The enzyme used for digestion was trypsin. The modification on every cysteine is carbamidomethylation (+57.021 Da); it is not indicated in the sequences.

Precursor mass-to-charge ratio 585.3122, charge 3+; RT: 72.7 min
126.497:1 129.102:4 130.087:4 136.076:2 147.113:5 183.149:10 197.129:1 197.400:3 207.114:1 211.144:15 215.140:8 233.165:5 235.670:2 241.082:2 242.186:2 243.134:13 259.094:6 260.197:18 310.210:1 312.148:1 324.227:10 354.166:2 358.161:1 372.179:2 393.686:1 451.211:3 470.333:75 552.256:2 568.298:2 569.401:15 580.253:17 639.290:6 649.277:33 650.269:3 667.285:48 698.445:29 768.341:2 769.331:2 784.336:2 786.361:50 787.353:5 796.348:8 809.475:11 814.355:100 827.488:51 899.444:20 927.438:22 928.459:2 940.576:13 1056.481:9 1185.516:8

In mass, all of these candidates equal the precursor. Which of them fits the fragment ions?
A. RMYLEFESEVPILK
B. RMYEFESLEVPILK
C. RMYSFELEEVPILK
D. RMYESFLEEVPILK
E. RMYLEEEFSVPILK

Answer: D (RMYESFLEEVPILK).

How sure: 99%
Identified fragments: 129.10 [y1-H2O], 130.09 [y1-NH3], 136.08 [imm(Y)], 147.11 [y1], 183.15 [internal PI-CO], 197.13 [internal VP], 211.14 [internal PI], 215.14 [internal LE-CO], 235.67 [y4++], 241.08 [internal EE-H2O], 242.19 [y2-H2O], 243.13 [internal LE], 259.09 [internal EE], 260.20 [y2], 310.21 [internal VPI], 324.23 [internal PIL], 354.17 [internal LEE-H2O], 358.16 [internal EEV], 372.18 [internal LEE], 451.21 [b3], 470.33 [y4], 552.26 [a4], 569.40 [y5], 580.25 [b4], 639.29 [a5], 649.28 [b5-H2O], 667.29 [b5], 698.45 [y6], 786.36 [a6], 796.35 [b6-H2O], 809.48 [y7-H2O], 814.36 [b6], 827.49 [y7], 899.44 [a7], 927.44 [b7], 940.58 [y8], 1056.48 [b8], 1185.52 [b9]